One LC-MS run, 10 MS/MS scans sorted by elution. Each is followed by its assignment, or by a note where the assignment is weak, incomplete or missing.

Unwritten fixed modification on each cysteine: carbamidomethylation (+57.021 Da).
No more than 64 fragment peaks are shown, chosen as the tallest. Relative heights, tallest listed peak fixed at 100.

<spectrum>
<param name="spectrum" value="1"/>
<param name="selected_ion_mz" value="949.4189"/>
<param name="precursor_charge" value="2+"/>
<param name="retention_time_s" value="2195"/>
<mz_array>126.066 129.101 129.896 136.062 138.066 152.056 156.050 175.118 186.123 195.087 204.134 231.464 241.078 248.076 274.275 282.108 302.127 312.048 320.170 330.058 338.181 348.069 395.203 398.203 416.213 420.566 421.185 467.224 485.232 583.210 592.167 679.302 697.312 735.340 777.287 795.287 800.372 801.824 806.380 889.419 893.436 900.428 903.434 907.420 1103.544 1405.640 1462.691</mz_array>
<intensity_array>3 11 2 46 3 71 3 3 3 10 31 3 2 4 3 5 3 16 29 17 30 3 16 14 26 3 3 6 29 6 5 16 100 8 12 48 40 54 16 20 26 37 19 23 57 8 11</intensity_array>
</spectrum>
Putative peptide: SLHGPENATPVPDS[Phospho]PDGK
Probability: 99%
Chemical formula: C77H121N22O32P
Calculated mass: 1896.8255 Da
Explained intensity: 65%
Peak labels: 129.101 is y1-H2O, 186.123 is y2-H2O, 195.087 is int. HG, 204.134 is y2, 320.170 is b3-H2O, 338.181 is b3, 395.203 is b4, 398.203 is y4-H2O, 416.213 is y4, 421.185 is int. HGPE, 485.232 is y5-H3PO4, 583.210 is y5, 592.167 is int. PDS[Phospho]PD, 697.312 is y7-H3PO4, 735.340 is b7, 795.287 is y7, 800.372 is y16-H3PO4++, 806.380 is b8, 889.419 is b9-H2O, 893.436 is y9-H3PO4, 900.428 is precursor-H3PO4++, 907.420 is b9, 1103.544 is b11

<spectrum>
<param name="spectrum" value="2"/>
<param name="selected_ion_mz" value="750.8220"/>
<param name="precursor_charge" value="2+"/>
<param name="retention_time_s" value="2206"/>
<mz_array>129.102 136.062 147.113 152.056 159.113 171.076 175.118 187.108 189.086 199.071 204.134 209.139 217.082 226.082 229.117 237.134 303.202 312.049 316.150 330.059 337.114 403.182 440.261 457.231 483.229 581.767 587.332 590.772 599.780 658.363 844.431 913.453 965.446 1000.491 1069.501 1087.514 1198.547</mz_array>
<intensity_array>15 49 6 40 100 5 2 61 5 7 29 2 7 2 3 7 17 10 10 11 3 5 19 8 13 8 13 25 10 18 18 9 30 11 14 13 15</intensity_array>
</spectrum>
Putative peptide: SVESSS[Phospho]GEAFHVGK
Probability: 95%
Chemical formula: C60H94N17O26P
Calculated mass: 1499.6294 Da
Explained intensity: 62%
Peak labels: 129.102 is y1-H2O, 147.113 is y1, 159.113 is a2, 187.108 is b2, 189.086 is int. ES-CO, 199.071 is int. ES-H2O, 204.134 is y2, 209.139 is int. HV-CO, 217.082 is int. ES, 229.117 is int. VE, 237.134 is int. HV, 303.202 is y3, 316.150 is b3, 403.182 is b4, 440.261 is y4, 457.231 is y9-H3PO4++, 587.332 is y5, 658.363 is y6, 844.431 is y8, 913.453 is y9-H3PO4, 1000.491 is y10-H3PO4, 1087.514 is y11-H3PO4

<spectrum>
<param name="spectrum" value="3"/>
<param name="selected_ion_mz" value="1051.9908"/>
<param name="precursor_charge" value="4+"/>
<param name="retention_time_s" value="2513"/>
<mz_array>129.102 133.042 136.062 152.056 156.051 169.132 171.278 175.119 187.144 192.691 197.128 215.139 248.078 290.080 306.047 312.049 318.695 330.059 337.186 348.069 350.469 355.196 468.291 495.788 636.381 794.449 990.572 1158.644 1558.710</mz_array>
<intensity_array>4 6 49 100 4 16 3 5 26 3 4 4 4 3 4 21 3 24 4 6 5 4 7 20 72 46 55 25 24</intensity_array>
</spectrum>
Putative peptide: TLCEEEDEGHIRPQQAAARPSSAEDTS[Phospho]PAPVSAPAPPVR selected as M+1
Probability: 35%
Other contenders: TLCEEEDEGHIRPQQAAARPSS[Phospho]AEDTSPAPVSAPAPPVR selected as M+1, 10%; TLCEEEDEGHIRPQQAAARPS[Phospho]SAEDTSPAPVSAPAPPVR selected as M+1, 10%; another sequence or form, 45%
Positional isomers that this scan does not fully resolve.
Peak labels, taking the likeliest candidate: 133.042 is immonium C(cam), 175.119 is y1, 187.144 is a2, 197.128 is b2-H2O, 215.139 is b2, 290.080 is int. CE, 318.695 is y6++, 337.186 is int. APAP, 355.196 is int. APVS, 468.291 is y4, 495.788 is y10++, 636.381 is y6, 794.449 is y8, 990.572 is y10, 1558.710 is b29-H3PO4++

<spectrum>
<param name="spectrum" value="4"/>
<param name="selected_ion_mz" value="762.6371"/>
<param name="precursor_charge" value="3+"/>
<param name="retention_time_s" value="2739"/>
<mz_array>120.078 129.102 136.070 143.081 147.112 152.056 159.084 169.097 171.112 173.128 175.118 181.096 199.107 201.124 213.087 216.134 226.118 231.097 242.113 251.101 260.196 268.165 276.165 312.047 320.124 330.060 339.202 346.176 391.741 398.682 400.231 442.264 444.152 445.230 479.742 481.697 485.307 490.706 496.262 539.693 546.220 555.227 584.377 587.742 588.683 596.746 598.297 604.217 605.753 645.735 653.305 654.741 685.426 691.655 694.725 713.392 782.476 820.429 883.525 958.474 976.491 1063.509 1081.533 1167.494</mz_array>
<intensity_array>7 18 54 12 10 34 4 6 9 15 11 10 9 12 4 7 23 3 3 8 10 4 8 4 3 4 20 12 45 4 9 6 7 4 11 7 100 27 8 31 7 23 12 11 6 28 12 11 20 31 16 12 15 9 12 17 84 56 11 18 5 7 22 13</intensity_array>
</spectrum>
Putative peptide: KRDS[Phospho]ES[Phospho]ES[Phospho]DETPTVPQLK
Probability: 85%
Other contenders: another sequence or form, 15%
Chemical formula: C84H143N24O44P3
Calculated mass: 2284.8903 Da
Explained intensity: 34%
Peak labels: 129.102 is y1-H2O, 147.112 is y1, 260.196 is y2, 339.202 is int. PQL, 391.741 is y7++, 400.231 is b3, 442.264 is y8++, 485.307 is y4, 584.377 is y5, 588.683 is b9-H3PO4++, 598.297 is b5-H3PO4, 685.426 is y6, 782.476 is y7, 883.525 is y8

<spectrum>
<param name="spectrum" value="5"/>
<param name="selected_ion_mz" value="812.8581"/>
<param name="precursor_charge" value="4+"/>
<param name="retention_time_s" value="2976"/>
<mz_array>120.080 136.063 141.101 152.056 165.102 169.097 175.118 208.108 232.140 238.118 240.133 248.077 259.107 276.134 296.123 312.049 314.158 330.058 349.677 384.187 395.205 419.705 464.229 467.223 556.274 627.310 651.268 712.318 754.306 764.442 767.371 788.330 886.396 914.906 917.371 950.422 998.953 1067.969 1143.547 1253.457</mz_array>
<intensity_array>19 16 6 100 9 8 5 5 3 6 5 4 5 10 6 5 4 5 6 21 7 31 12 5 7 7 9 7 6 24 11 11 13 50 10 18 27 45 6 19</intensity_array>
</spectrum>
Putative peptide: PAASSAAAAS[Phospho]AAASSPAGGGGEAQELLEHCGVCR
Probability: 50%
Other contenders: PAASSAAAASAAASS[Phospho]PAGGGGEAQELLEHCGVCR, 30%; PAASSAAAASAAAS[Phospho]SPAGGGGEAQELLEHCGVCR, 10%
Positional isomers that this scan does not fully resolve.
Peak labels, taking the likeliest candidate: 141.101 is a2, 169.097 is b2, 175.118 is y1, 240.133 is b3, 467.223 is b6-H2O, 556.274 is b7, 627.310 is b8, 651.268 is y5, 767.371 is b10-H3PO4, 788.330 is y6, 886.396 is y16++, 914.906 is y17++, 917.371 is y7, 950.422 is y18++, 998.953 is y19++, 1143.547 is y9

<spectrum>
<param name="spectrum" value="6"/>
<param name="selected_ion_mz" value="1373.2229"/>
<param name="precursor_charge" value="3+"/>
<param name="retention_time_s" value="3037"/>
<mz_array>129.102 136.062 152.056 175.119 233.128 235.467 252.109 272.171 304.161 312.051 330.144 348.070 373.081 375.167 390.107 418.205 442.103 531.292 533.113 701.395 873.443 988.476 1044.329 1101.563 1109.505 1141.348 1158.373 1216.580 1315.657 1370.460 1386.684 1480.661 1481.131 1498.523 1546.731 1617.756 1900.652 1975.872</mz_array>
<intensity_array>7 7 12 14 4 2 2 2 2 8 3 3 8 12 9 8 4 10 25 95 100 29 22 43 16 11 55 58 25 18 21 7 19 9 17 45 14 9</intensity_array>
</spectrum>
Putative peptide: CDN[Ammonia-loss]CPYNHNPDQADTDKNGEGDACAVDIDGDGILNER
Probability: 40%
Other contenders: CDNCPYN[Ammonia-loss]HNPDQADTDKNGEGDACAVDIDGDGILNER, 25%; another sequence or form, 35%
Positional isomers that this scan does not fully resolve.
Peak labels, taking the likeliest candidate: 175.119 is y1, 252.109 is int. NH, 304.161 is y2, 373.081 is b3, 375.167 is int. PYN, 418.205 is y3, 531.292 is y4, 533.113 is b4, 701.395 is y6, 873.443 is y8, 988.476 is y9, 1044.329 is b8, 1101.563 is y10, 1109.505 is y21++, 1141.348 is b9-NH3, 1158.373 is b9, 1216.580 is y11, 1315.657 is y12, 1370.460 is b11, 1386.684 is y13, 1480.661 is y28++, 1498.523 is b12, 1546.731 is y14, 1617.756 is y15, 1900.652 is b16, 1975.872 is y19

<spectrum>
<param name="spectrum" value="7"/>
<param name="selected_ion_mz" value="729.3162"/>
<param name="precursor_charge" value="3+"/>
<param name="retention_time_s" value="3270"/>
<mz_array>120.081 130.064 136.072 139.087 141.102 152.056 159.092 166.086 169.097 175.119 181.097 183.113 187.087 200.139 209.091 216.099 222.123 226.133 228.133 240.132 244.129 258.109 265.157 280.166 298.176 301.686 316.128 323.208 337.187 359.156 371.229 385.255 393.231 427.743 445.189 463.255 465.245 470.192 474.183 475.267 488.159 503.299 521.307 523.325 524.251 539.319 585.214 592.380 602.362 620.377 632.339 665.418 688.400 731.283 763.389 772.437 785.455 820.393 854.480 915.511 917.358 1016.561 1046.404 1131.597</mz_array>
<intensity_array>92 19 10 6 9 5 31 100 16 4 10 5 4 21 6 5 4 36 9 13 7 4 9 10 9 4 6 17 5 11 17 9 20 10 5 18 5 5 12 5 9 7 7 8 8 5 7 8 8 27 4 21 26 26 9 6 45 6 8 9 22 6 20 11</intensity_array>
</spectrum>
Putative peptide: DKDDQEWESTS[Phospho]PPKPTVF
Probability: 90%
Other contenders: DKDDQEWES[Phospho]TSPPKPTVF, 5%
Positional isomers that this scan does not fully resolve.
Chemical formula: C93H137N22O37P
Calculated mass: 2184.9253 Da
Explained intensity: 62%
Peak labels, taking the likeliest candidate: 120.081 is immonium F, 159.092 is immonium W, 166.086 is y1, 244.129 is b2, 258.109 is int. QE, 265.157 is y2, 280.166 is int. PTV-H2O, 298.176 is int. PTV, 316.128 is int. EW, 323.208 is int. PPK, 359.156 is b3, 393.231 is y7++, 427.743 is y8-H3PO4++, 463.255 is y4, 474.183 is b4, 488.159 is int. DDQE, 521.307 is int. PPKPT, 523.325 is int. PKPTV, 585.214 is b5-NH3, 620.377 is int. PPKPTV, 688.400 is y6, 731.283 is b6, 785.455 is y7, 854.480 is y8-H3PO4, 917.358 is b7, 1046.404 is b8

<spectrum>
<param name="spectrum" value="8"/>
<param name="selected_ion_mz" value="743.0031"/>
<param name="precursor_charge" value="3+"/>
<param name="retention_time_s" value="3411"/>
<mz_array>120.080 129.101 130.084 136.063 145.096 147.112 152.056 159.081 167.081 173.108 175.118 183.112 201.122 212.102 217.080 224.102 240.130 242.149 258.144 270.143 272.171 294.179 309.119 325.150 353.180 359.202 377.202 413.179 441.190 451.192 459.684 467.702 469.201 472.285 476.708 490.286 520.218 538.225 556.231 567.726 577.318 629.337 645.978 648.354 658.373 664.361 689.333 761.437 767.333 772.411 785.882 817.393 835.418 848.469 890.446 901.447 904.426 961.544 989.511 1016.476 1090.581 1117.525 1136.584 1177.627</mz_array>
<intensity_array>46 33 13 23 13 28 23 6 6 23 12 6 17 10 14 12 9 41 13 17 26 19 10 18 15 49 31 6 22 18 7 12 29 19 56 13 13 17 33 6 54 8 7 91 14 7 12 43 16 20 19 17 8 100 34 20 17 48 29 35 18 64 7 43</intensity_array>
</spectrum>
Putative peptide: GSPTGSS[Phospho]PNNASELSLASLTEK
Probability: 45%
Other contenders: GS[Phospho]PTGSSPNNASELSLASLTEK, 20%; GSPTGS[Phospho]SPNNASELSLASLTEK, 15%; another sequence or form, 20%
Positional isomers that this scan does not fully resolve.
Peak labels, taking the likeliest candidate: 129.101 is y1-H2O, 130.084 is y1-NH3, 147.112 is y1, 183.112 is int. LS-H2O, 201.122 is int. LS, 212.102 is int. PN, 217.080 is int. SE, 224.102 is b3-H2O, 258.144 is y2-H2O, 325.150 is b4-H2O, 377.202 is y3, 469.201 is b6-H2O, 490.286 is y4, 556.231 is b7-H3PO4, 577.318 is y5, 648.354 is y6, 761.437 is y7, 767.333 is b9-H3PO4, 848.469 is y8, 961.544 is y9, 1177.627 is y11

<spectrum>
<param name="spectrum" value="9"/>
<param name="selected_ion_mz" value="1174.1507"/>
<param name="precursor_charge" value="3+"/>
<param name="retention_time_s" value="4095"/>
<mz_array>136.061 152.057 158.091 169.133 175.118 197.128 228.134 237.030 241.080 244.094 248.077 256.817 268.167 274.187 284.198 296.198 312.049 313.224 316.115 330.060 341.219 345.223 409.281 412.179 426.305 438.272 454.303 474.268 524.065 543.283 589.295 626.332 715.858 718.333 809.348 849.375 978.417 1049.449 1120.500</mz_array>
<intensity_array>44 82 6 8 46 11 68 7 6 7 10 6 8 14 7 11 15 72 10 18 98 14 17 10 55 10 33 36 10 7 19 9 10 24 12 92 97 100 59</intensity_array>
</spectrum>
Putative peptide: LGGLLP[Oxidation]AGGENGPEAT[Phospho]DVS[Phospho]DEDEAAEMEDEAVR selected as M+1
Probability: 45%
Other contenders: LGGLLPAGGENGP[Oxidation]EAT[Phospho]DVS[Phospho]DEDEAAEMEDEAVR selected as M+1, 45%
Positional isomers that this scan does not fully resolve.
Peak labels, taking the likeliest candidate: 158.091 is y1-NH3, 175.118 is y1, 228.134 is b3, 244.094 is int. EN, 274.187 is y2, 284.198 is int. GLL, 313.224 is a4, 316.115 is int. DEA, 341.219 is b4, 345.223 is y3, 426.305 is a5, 454.303 is b5, 474.268 is y4, 589.295 is y5, 718.333 is y6, 849.375 is y7, 978.417 is y8, 1049.449 is y9, 1120.500 is y10

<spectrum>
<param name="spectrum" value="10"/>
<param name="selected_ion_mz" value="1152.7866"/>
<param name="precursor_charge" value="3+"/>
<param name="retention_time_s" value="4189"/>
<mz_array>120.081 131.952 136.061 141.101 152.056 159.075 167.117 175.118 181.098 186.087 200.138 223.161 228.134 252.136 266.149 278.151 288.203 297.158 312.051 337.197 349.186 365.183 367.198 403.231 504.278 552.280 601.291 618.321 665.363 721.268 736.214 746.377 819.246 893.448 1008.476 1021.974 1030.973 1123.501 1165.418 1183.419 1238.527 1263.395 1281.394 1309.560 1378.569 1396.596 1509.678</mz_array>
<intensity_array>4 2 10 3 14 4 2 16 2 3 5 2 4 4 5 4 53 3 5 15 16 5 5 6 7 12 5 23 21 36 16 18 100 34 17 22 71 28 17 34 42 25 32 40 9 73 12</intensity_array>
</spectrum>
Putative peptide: CDGS[Phospho]PRT[Phospho]PPST[Phospho]PPATANLSADDDFQNTDLR
Probability: 30%
Other contenders: CDGS[Phospho]PRT[Phospho]PPS[Phospho]TPPATANLSADDDFQNTDLR, 10%; CDGS[Phospho]PRTPPS[Phospho]T[Phospho]PPATANLSADDDFQNTDLR, 5%; another sequence or form, 55%
Positional isomers that this scan does not fully resolve.
Peak labels, taking the likeliest candidate: 120.081 is immonium F, 159.075 is int. SA, 175.118 is y1, 186.087 is int. AN, 200.138 is int. NL-CO, 228.134 is int. NL, 266.149 is int. PPA, 288.203 is y2, 365.183 is y6-NH3++, 367.198 is int. PPAT, 403.231 is y3, 504.278 is y4, 552.280 is int. PPATAN, 601.291 is y5-NH3, 618.321 is y5, 736.214 is b6-NH3, 746.377 is y6, 893.448 is y7, 1008.476 is y8, 1021.974 is y19-H2O++, 1030.973 is y19++, 1123.501 is y9, 1238.527 is y10, 1309.560 is y11, 1396.596 is y12, 1509.678 is y13

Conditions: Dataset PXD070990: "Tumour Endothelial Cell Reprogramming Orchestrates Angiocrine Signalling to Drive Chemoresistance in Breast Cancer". The sample material stems from Mus musculus. The study asks how doxorubicin-induced reprogramming of tumour endothelial cells alters angiocrine signalling and promotes chemoresistance in the MMTV-PyMT mouse breast cancer model. For phosphoproteomics, MMTV-PyMT tumour-derived cancer cells were primed with conditioned media from tumour endothelial cells treated with vehicle or doxorubicin, then treated with vehicle (PBS) or doxorubicin for 45 minutes or 2 days. The sample was digested using trypsin. Spectrometer: Q Exactive.